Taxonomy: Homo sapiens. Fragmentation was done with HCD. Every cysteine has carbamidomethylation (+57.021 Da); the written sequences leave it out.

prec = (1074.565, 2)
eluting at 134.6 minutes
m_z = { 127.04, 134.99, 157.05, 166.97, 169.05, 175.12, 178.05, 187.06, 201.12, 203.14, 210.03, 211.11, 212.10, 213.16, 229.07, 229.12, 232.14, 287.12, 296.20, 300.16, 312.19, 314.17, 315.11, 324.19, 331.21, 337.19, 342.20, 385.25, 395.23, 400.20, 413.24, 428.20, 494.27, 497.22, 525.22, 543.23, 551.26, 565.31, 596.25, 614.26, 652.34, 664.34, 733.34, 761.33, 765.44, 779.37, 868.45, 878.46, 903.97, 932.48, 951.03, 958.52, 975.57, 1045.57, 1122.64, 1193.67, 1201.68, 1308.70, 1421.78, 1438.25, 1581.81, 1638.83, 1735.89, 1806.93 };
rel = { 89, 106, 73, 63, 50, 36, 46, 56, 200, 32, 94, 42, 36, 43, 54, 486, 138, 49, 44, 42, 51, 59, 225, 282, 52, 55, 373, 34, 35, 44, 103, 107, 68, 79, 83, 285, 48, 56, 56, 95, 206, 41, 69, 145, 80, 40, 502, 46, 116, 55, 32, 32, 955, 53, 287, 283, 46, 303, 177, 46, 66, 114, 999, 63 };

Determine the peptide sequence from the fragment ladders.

A precursor at m/z 1074.565 with charge 2+ means a neutral mass of 2147.115 Da.

Reading the y ions from the C-terminus, with water plus a proton (19.018) as the start:
y1 175.12: +156.10 = R
y2 232.14: +57.02 = G
y3 331.21: +99.07 = V
y4 494.27: +163.06 = Y
y5 565.31: +71.04 = A
y6 652.34: +87.03 = S
y7 765.44: +113.10 = L/I
y9 975.57: +210.13 = a gap consistent with L/I + P
y10 1122.64: +147.07 = F
y11 1193.67: +71.03 = A
y12 1308.70: +115.03 = D
y13 1421.78: +113.08 = L/I
y14 1581.81: +160.03 = C(+57.02)
y15 1638.83: +57.02 = G
y16 1735.89: +97.06 = P
y17 1806.93: +71.04 = A
Taking the last y ion from MH+ leaves 341.19 = a gap of unknown composition

b ions in order from the N-terminus, measured from a proton (1.007):
b2 229.12: +228.11 = a gap consistent with D + L/I, or E + V, or M + P
b3 342.20: +113.08 = L/I
b4 413.24: +71.04 = A

The steps fix {228.11}LAPGCLDAF{210.13}LSAYVGR, where a mass stands for residues that they leave open. I and L are not distinguished.

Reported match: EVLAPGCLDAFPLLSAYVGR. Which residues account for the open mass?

228.11: EV, 228.111 by calculation
210.13: PL, 210.137 by calculation
Its calculated mass is 2147.109 Da, and the precursor gives 2147.115.

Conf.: 0.99
Interpreted peaks: 175.12 y1; 201.12 a2; 211.11 b2-H2O; 213.16 int VL; 229.12 b2; 232.14 y2; 300.16 int LDA; 315.11 int PGC; 324.19 b3-H2O; 331.21 y3; 342.20 b3; 385.25 a4; 395.23 b4-H2O; 413.24 b4; 428.20 int PGCL; 494.27 y4; 543.23 int PGCLD; 565.31 y5; 614.26 int PGCLDA; 652.34 y6; 765.44 y7; 868.45 y16++; 903.97 y17++; 975.57 y9; 1122.64 y10; 1193.67 y11; 1308.70 y12; 1421.78 y13; 1581.81 y14; 1638.83 y15; 1735.89 y16; 1806.93 y17